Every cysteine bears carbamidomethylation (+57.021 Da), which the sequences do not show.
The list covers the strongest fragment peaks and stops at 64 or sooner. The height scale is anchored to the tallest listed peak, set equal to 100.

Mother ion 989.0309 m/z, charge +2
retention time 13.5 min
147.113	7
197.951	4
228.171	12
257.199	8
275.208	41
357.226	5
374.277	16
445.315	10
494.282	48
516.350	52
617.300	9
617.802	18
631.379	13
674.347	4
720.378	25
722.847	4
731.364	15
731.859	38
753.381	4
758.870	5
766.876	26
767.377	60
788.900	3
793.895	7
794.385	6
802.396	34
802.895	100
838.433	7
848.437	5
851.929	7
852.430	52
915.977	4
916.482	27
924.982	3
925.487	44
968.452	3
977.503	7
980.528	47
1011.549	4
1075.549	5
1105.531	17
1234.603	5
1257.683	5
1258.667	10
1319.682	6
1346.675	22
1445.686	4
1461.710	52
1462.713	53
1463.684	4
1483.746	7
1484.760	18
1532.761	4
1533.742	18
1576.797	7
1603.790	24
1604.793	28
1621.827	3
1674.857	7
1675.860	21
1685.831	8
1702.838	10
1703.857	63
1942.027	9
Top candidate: RLSHPEGAQEQIDAAVKK (confidence 99%)
Formula: C84H141N27O28
Error: +1.7 ppm
Cleavages seen: 12 of 17
Protein match: Phosphoacetylglucosamine mutase (SMACR_05188, A0A8S8ZSI7)
Location: 482-499
Measured neutral mass: 1976.047 Da
Stretches of unproven order: R1-S3, P5-E6, G7-A8, Q9-E10
Annotation: 147.113 is y(1) | 275.208 is y(2) | 374.277 is y(3) | 445.315 is y(4) | 516.350 is y(5) | 631.379 is y(6) | 1257.683 is y(12) | 357.226 is b(3) | 494.282 is b(4) | 720.378 is b(6) | 848.437 is b(8) | 1105.531 is b(10) | 617.300 is b(11)^2 | 1346.675 is b(12) | 1461.710 is b(13) | 731.364 is b(13)^2 | 1532.761 is b(14) | 766.876 is b(14)^2 | 1603.790 is b(15) | 802.396 is b(15)^2 | 1702.838 is b(16) | 851.929 is b(16)^2 | 915.977 is b(17)^2 | 257.199 is y(2)-18 | 722.847 is b(13)-17^2 | 1685.831 is b(16)-17 | 1674.857 is a(16) | 980.528 is precursor-17^2 | 228.171 is internal VK | 1462.713 is b(13) 13C | 1604.793 is b(15) 13C

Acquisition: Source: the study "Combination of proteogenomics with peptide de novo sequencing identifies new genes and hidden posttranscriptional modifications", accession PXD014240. Biological source: Sordaria macrospora. Experimental condition: strain: R19027 (wild type); genotype: wild type; genome: PRJNA391581; material: mycelium; time: 7 days; medium: BMM liquid medium; method: trypsin digestion, pH 8. Proteins were cut into peptides with trypsin.